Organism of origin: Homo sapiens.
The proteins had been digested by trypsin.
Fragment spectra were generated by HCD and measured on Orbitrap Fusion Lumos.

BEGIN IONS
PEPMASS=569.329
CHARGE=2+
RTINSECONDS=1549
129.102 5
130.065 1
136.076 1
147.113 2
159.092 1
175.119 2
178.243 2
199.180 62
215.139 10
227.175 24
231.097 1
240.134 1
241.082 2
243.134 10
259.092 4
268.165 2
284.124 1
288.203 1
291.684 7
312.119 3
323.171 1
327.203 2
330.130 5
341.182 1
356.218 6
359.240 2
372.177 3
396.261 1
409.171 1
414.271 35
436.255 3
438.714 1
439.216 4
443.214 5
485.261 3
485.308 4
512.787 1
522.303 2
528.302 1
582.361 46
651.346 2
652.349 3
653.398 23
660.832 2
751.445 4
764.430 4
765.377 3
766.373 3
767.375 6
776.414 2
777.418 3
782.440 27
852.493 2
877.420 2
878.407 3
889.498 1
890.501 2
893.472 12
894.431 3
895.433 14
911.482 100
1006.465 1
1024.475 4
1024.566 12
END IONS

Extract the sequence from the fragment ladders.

The precursor appears at m/z 569.329 with charge 2+; its neutral mass is 1136.643 Da.

Beginning at water plus a proton (19.018), read the y ions from the C-terminus:
y1 147.113: +128.095 = K
y(n) 414.271: +267.158 = a gap that this step does not resolve
y(n) 485.308: +71.037 = A
y(n) 582.361: +97.053 = P
y(n) 653.398: +71.037 = A
y(n) 782.440: +129.042 = E
y(n) 911.482: +129.042 = E
y(n) 1024.566: +113.084 = L/I
Spacing between the final y ion and MH+: 113.08 = L/I

b ions, from the N-terminus, starting at a proton (1.007):
b2 227.175: +226.168 = possibly L/I + L/I
b3 356.218: +129.043 = E
b4 485.261: +129.043 = E

Together the steps give LLEEAPA<267.158>K, with each open stretch written as its mass. L is written for L/I.

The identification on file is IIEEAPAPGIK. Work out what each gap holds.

Gap 267.158 -> PGI (267.158)
Calculated mass 1136.644 Da; observed 1136.643 Da.

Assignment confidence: confident
Assignments: 147.113 (y1); 414.271 (y4); 485.308 (y5); 582.361 (y6); 291.684 (y6 2+); 653.398 (y7); 327.203 (y7 2+); 782.440 (y8); 911.482 (y9); 1024.566 (y10); 512.787 (y10 2+); 227.175 (b2); 356.218 (b3); 485.261 (b4); 129.102 (y1-H2O); 396.261 (y4-H2O); 764.430 (y8-H2O); 893.472 (y9-H2O); 199.180 (a2); 231.097 (internal-EE-CO); 240.134 (internal-APA); 241.082 (internal-EE-H2O); 259.092 (internal-EE); 268.165 (internal-PGI); 312.119 (internal-EEA-H2O); 323.171 (internal-PAPG); 330.130 (internal-EEA); 372.177 (internal-IEE); 436.255 (internal-PAPGI); 443.214 (internal-IEEA)
Apparently also in the isolation window: LEQDEYALR, 2+, precursor 568.78. Ions: 175.119 (y1); 243.134 (b2); 288.203 (y2); 359.240 (y3); 522.303 (y4); 651.346 (y5); 766.373 (y6); 894.431 (y7)